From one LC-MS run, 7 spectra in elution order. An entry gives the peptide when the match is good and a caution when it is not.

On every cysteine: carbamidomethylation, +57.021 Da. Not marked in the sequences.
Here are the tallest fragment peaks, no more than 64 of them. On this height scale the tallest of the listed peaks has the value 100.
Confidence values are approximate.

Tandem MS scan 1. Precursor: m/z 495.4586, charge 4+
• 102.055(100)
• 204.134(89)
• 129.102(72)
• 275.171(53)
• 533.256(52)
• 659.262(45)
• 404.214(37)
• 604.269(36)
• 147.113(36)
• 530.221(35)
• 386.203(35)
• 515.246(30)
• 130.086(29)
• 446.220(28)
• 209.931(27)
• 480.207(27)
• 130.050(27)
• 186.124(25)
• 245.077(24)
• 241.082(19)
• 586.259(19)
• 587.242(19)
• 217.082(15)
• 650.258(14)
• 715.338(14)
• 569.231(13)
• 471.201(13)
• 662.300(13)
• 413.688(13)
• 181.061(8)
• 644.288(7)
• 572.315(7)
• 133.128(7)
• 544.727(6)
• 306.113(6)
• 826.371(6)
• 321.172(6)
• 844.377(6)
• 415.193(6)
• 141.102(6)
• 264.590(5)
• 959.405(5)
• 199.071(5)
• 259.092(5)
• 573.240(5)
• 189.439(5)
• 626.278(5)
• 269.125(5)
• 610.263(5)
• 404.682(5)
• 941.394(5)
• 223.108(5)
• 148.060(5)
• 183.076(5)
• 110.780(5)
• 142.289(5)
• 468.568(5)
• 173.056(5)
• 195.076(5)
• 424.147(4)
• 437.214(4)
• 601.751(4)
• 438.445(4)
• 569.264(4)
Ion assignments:
* 147.113 = y1 +K
* 204.134 = y2 +G
* 275.171 = y3 +A
* 404.214 = y4 +E
* 533.256 = y5 +E
* 662.300 = y6 +E
* 415.193 = b3 +ERE
* 530.221 = b4 +D
* 587.242 = b5 +G
* 715.338 = b6 +K
* 844.377 = b7 +E
* 959.405 = b8 +D
* 480.207 = b8^2
* 544.727 = b9^2 +E
* 573.240 = b10^2 +G
* 601.751 = b11^2 +G
* 659.262 = b12^2 +N(+0.98)
* 129.102 = y1-H2O
* 130.086 = y1-NH3
* 186.124 = y2-H2O
* 386.203 = y4-H2O
* 515.246 = y5-H2O
* 644.288 = y6-H2O
* 269.125 = b2-NH3
* 569.231 = b5-H2O
* 826.371 = b7-H2O
* 413.688 = b7-H2O^2
* 941.394 = b8-H2O
* 471.201 = b8-H2O^2
* 650.258 = b12-H2O^2
* 102.055 = a1
* 173.056 = int DG
* 217.082 = int ED-CO
* 241.082 = int EE-H2O
* 245.077 = int ED
* 259.092 = int EE
Sequence: EREDGKEDEGGN(+0.98)EEEAGK
ID confidence: 98%
Runners-up: -
From protein: High mobility group nucleosome-binding domain-containing protein 5 (HMGN5, P82970)

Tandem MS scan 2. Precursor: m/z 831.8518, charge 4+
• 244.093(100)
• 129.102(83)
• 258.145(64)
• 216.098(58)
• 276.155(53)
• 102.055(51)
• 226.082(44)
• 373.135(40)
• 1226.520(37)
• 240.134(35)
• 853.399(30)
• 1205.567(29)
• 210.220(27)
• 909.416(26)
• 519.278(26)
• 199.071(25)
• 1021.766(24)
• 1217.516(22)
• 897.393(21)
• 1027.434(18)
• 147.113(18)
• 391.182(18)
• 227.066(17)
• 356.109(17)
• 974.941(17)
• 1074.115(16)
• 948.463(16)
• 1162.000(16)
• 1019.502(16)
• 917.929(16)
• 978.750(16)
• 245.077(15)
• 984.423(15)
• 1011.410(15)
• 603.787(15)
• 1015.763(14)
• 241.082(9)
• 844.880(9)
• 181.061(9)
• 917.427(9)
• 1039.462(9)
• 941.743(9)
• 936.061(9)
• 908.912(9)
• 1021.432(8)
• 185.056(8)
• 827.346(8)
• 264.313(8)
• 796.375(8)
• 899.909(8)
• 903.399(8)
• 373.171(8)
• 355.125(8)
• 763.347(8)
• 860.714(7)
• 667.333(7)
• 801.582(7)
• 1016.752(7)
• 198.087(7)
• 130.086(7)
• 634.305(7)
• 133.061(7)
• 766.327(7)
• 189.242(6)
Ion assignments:
* 147.113 = y1 +K
* 276.155 = y2 +E
* 391.182 = y3 +D
* 519.278 = y4 +K
* 634.305 = y5 +D
* 763.347 = y6 +E
* 948.463 = y8 +GK
* 1019.502 = y9 +A
* 1205.567 = y11 +GE
* 667.333 = y12^2 +K
* 796.375 = y14^2 +EE
* 853.399 = y15^2 +N
* 917.427 = y16^2 +Q
* 974.941 = y17^2 +D
* 1039.462 = y18^2 +E
* 984.423 = y25^3
* 1027.434 = y26^3 +E
* 244.093 = b2 +NE
* 373.135 = b3 +E
* 1016.752 = b26^3
* 129.102 = y1-H2O
* 130.086 = y1-NH3
* 258.145 = y2-H2O
* 373.171 = y3-H2O
* 844.880 = y15-NH3^2
* 908.912 = y16-NH3^2
* 226.082 = b2-H2O
* 227.066 = b2-NH3
* 355.125 = b3-H2O
* 356.109 = b3-NH3
* 216.098 = a2
* 827.346 = precursor-NH3^4
* 245.077 = int ED
* 102.055 = imm(E)
* 909.416 = y16-NH3^2 M+1
* 917.929 = y16^2 M+1
Sequence: NEEEDQKEDEEDQNEEKGEAGKEDKDEK as its M+1 isotope
ID confidence: 90%
Runners-up: -
From protein: High mobility group nucleosome-binding domain-containing protein 5 (HMGN5, P82970)

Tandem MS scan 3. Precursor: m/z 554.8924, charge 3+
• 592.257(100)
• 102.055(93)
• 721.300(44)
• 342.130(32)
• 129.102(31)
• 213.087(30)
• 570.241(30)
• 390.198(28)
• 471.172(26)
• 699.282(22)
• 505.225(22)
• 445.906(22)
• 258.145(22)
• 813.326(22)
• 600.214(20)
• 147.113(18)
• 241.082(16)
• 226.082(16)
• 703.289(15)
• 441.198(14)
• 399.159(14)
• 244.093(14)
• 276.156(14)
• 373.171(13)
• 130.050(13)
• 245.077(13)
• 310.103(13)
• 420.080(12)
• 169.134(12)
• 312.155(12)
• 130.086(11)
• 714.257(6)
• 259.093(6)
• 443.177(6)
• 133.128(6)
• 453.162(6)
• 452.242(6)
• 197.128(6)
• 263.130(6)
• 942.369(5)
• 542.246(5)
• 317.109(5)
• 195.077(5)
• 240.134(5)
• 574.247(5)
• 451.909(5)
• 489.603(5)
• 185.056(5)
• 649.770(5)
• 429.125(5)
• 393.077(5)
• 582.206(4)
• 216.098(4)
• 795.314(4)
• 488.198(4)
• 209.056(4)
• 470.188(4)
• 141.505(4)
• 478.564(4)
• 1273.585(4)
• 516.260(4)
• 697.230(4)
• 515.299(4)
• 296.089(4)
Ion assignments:
* 147.113 = y1 +K
* 276.156 = y2 +E
* 390.198 = y3 +N
* 505.225 = y4 +D
* 592.257 = y5 +S
* 721.300 = y6 +E
* 197.128 = b2 +VP
* 312.155 = b3 +D
* 441.198 = b4 +E
* 570.241 = b5 +E
* 699.282 = b6 +E
* 813.326 = b7 +N
* 942.369 = b8 +E
* 129.102 = y1-H2O
* 130.086 = y1-NH3
* 258.145 = y2-H2O
* 373.171 = y3-NH3
* 488.198 = y4-NH3
* 574.247 = y5-H2O
* 703.289 = y6-H2O
* 795.314 = b7-H2O
* 169.134 = a2
* 542.246 = a5
* 213.087 = int PD
* 216.098 = int EN-CO
* 226.082 = int EN-H2O
* 241.082 = int EE-H2O
* 244.093 = int EN
* 245.077 = int DE
* 259.093 = int EE
* 317.109 = int SDN
* 342.130 = int PDE
* 471.172 = int PDEE
* 600.214 = int PDEEE
* 714.257 = int PDEEEN
* 102.055 = imm(E)
Sequence: VPDEEENEESDNEK
ID confidence: 95%
Runners-up: -
From protein: DNA topoisomerase 2-alpha (TOP2A, P11388)

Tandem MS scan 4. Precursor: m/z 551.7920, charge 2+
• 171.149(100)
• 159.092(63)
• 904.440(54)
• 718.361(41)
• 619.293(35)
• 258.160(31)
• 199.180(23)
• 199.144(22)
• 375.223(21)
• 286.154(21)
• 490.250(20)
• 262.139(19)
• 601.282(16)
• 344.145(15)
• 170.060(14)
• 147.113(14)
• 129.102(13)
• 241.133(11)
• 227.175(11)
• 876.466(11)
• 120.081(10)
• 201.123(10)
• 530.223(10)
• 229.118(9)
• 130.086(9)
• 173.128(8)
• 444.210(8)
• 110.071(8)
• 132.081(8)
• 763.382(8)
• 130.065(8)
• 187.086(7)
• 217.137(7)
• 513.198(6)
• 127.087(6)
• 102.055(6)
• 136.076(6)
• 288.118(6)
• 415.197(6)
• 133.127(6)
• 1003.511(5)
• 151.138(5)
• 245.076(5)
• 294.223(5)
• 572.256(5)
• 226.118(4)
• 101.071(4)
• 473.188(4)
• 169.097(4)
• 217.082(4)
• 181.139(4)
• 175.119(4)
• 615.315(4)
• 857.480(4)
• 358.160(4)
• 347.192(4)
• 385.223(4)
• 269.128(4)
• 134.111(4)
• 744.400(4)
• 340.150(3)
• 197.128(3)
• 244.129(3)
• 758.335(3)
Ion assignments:
* 147.113 = y1 +K
* 262.139 = y2 +D
* 375.223 = y3 +L
* 490.250 = y4 +D
* 619.293 = y5 +E
* 718.361 = y6 +V
* 904.440 = y7 +W
* 1003.511 = y8 +V
* 199.144 = b2 +VV
* 385.223 = b3 +W
* 129.102 = y1-H2O
* 130.086 = y1-NH3
* 244.129 = y2-H2O
* 601.282 = y5-H2O
* 444.210 = y7-NH3^2
* 171.149 = a2
* 201.123 = int VE-CO
* 217.082 = int ED-CO
* 229.118 = int VE
* 245.076 = int ED
* 258.160 = int VW-CO
* 286.154 = int VW
* 340.150 = int EDL-H2O
* 344.145 = int VED
* 358.160 = int EDL
* 415.197 = int WVE
* 473.188 = int EDLD
* 530.223 = int WVED
* 102.055 = imm(E)
* 159.092 = imm(W)
Sequence: VVWVEDLDK
ID confidence: 99%
Runners-up: -
From protein: ATP-dependent RNA helicase DDX3Y (DDX3Y, O15523)

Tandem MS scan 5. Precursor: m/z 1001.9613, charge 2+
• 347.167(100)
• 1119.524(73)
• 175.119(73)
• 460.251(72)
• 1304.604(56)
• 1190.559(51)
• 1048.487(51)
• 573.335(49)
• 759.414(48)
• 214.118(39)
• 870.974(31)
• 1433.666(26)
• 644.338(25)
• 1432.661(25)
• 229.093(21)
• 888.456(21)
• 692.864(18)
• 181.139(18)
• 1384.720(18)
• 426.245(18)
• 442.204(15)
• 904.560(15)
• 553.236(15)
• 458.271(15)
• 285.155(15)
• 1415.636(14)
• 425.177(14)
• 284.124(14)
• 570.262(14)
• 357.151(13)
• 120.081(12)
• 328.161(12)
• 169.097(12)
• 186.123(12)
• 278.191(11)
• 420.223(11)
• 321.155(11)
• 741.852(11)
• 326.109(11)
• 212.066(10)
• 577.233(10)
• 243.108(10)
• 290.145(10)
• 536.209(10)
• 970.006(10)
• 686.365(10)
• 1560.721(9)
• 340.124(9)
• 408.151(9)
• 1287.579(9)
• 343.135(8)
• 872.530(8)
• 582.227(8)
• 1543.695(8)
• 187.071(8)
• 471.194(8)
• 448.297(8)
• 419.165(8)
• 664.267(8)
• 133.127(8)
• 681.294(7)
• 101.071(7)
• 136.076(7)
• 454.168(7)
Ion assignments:
* 175.119 = y1 +R
* 290.145 = y2 +D
* 347.167 = y3 +G
* 460.251 = y4 +L
* 573.335 = y5 +L
* 759.414 = y6 +W
* 888.456 = y7 +E
* 1048.487 = y8 +C
* 1119.524 = y9 +A
* 1190.559 = y10 +A
* 1304.604 = y11 +N
* 1432.661 = y12 +Q
* 1560.721 = y13 +Q
* 214.118 = b2 +VN
* 328.161 = b3 +N
* 442.204 = b4 +N
* 570.262 = b5 +Q
* 1287.579 = y11-NH3
* 1415.636 = y12-NH3
* 1543.695 = y13-NH3
* 425.177 = b4-NH3
* 553.236 = b5-NH3
* 681.294 = b6-NH3
* 186.123 = a2
* 229.093 = int NN
* 243.108 = int NQ
* 343.135 = int NNN
* 357.151 = int NNQ
* 471.194 = int NNNQ
* 101.071 = imm(Q)
* 1433.666 = y12 M+1
Sequence: VNNNQQNAACEWLLGDR as its M+1 isotope
ID confidence: 90%
Runners-up: -
From protein: Ubiquitin-associated domain-containing protein 1 (UBAC1, Q9BSL1)

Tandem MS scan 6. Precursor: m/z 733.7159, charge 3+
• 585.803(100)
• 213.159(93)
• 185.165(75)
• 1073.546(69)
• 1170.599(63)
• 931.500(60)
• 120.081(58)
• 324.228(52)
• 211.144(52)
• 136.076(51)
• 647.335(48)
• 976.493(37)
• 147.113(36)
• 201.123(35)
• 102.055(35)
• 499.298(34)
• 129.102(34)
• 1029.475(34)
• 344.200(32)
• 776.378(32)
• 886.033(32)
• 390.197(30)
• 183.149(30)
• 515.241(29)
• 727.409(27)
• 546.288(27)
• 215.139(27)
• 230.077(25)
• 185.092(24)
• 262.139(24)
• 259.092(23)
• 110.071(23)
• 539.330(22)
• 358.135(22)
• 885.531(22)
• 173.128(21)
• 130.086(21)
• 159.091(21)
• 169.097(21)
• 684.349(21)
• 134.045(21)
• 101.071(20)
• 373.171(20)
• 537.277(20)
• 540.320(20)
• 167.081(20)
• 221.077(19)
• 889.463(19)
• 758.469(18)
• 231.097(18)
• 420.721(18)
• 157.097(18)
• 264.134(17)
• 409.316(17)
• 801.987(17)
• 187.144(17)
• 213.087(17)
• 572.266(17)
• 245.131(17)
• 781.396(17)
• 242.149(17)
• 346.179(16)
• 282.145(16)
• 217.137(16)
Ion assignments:
* 147.113 = y1 +K
* 262.139 = y2 +D
* 390.197 = y3 +Q
* 546.288 = y5 +GV
* 647.335 = y6 +T
* 776.378 = y7 +E
* 889.463 = y8 +L
* 976.493 = y9 +S
* 1073.546 = y10 +P
* 537.277 = y10^2
* 1170.599 = y11 +P
* 585.803 = y11^2
* 213.159 = b2 +VL
* 344.200 = b3 +M
* 129.102 = y1-H2O
* 130.086 = y1-NH3
* 373.171 = y3-NH3
* 540.320 = b5-H2O
* 185.165 = a2
* 264.134 = int PPS-H2O
* 282.145 = int PPS
* 346.179 = int MLT
* 358.135 = int QND
* 101.071 = imm(Q)
* 102.055 = imm(E)
Sequence: VLMLTLQNDPPSLETGVQDK as its M+1 isotope
ID confidence: 80%
Runners-up: VLMLTLQN(+0.98)DPPSLETGVQDK (confidence 5%); another sequence or form (confidence 15%)
From protein: Serine/threonine-protein kinase OSR1 (OXSR1, O95747)

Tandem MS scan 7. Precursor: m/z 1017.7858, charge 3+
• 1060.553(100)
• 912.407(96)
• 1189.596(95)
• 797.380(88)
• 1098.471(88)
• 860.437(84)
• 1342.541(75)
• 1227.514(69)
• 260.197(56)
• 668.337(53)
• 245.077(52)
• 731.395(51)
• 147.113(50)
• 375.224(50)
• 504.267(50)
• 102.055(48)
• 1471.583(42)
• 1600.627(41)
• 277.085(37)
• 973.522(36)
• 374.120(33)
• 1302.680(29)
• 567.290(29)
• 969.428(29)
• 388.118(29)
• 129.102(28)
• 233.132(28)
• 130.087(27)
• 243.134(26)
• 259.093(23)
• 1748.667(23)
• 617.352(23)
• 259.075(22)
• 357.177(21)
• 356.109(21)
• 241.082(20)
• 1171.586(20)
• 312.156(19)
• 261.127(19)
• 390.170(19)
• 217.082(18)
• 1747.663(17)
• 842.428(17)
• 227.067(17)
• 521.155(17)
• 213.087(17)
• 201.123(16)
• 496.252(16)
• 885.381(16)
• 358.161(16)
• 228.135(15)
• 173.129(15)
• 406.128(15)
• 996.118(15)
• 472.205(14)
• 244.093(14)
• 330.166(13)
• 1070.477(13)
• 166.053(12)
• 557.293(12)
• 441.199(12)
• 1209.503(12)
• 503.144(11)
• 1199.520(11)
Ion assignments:
* 147.113 = y1 +K
* 260.197 = y2 +L
* 375.224 = y3 +D
* 504.267 = y4 +E
* 617.352 = y5 +L
* 731.395 = y6 +N
* 860.437 = y7 +E
* 973.522 = y8 +I
* 1060.553 = y9 +S
* 1189.596 = y10 +E
* 1302.680 = y11 +I
* 358.161 = b3 +Q(+0.98)VE
* 129.102 = y1-H2O
* 130.087 = y1-NH3
* 842.428 = y7-H2O
* 1171.586 = y10-H2O
* 496.252 = b4-H2O
* 567.290 = b5-H2O
* 668.337 = b6-H2O
* 797.380 = b7-H2O
* 912.407 = b8-H2O
* 969.428 = b9-H2O
* 1098.471 = b10-H2O
* 1227.514 = b11-H2O
* 1342.541 = b12-H2O
* 1471.583 = b13-H2O
* 1600.627 = b14-H2O
* 1209.503 = b21-NH3^2
* 102.055 = a1
* 201.123 = a2
* 330.166 = a3
* 217.082 = int ES
* 227.067 = int ED-H2O
* 228.135 = int NL
* 241.082 = int EE-H2O
* 243.134 = int IE
* 244.093 = int EN
* 245.077 = int ED
* 259.093 = int EE
* 356.109 = int EED-H2O
* 357.177 = int IEN
* 374.120 = int EED
* 472.205 = int NLED
Sequence: Q(+0.98)VERATEDGEEDEEMIESIENLEDLK
ID confidence: 85%
Runners-up: another sequence or form (confidence 15%)
From protein: DNA replication licensing factor MCM2 (MCM2, P49736)

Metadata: The biological material was derived from Homo sapiens. SILAC-labelled resting and IL-2-stimulated (5 min) T lymphocytes were mixed, nuclei isolated, proteins digested, phosphopeptides enriched with TiO2 beads and fractionated; LC-MS/MS on a Q Exactive. Experimental condition: material: T lymphocyte nuclei; extract: TiO2 phosphopeptide enrichment; silac mix: resting vs IL-2 stimulated 5 min. The digestion used trypsin. The fragmentation method was HCD.